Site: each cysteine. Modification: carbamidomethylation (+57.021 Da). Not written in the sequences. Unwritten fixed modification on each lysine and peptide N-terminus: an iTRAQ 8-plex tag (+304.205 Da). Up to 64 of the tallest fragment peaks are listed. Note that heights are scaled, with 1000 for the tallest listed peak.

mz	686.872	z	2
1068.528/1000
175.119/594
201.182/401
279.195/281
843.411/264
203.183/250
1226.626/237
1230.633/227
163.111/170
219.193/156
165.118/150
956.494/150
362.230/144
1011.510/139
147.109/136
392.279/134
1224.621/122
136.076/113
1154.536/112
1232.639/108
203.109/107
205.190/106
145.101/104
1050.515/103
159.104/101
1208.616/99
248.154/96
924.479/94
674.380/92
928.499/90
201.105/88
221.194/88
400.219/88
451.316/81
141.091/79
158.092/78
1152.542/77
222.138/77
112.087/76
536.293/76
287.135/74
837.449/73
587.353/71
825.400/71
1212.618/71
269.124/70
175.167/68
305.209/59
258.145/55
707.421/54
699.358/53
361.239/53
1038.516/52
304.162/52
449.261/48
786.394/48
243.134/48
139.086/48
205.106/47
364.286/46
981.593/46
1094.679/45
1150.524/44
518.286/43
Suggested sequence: GSSYSGLLER
Match probability: 99%
Elemental formula: C52[13C]7H97N16[15N]O20
Calculated monoisotopic mass: 1371.7301 Da
Explained intensity: 33%
Neutral mass: 1371.729 Da
Peaks accounted for: {"y1": 175.119, "y2": 304.162, "y5": 587.353, "y6": 674.380, "y7": 837.449, "y8": 924.479, "y9": 1011.510, "b1": 362.230, "b2": 449.261, "b3": 536.293, "b4": 699.358, "b5": 786.394, "b6": 843.411, "b7": 956.494, "y1-NH3": 158.092, "y2-NH3": 287.135, "y3-NH3": 400.219, "b3-H2O": 518.286, "b6-H2O": 825.400, "a7": 928.499, "internal SGL": 258.145, "immonium R-NH3": 112.087, "immonium Y": 136.076, "cleaved tag": 305.209}

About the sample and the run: The sample analysed here came from Capra hircus. Recorded for this sample: strain: Anhui white goat; material: ovary; itraq mix: prepubertal and pubertal ovaries. Proteins were digested with trypsin. Instrument = Q Exactive HF.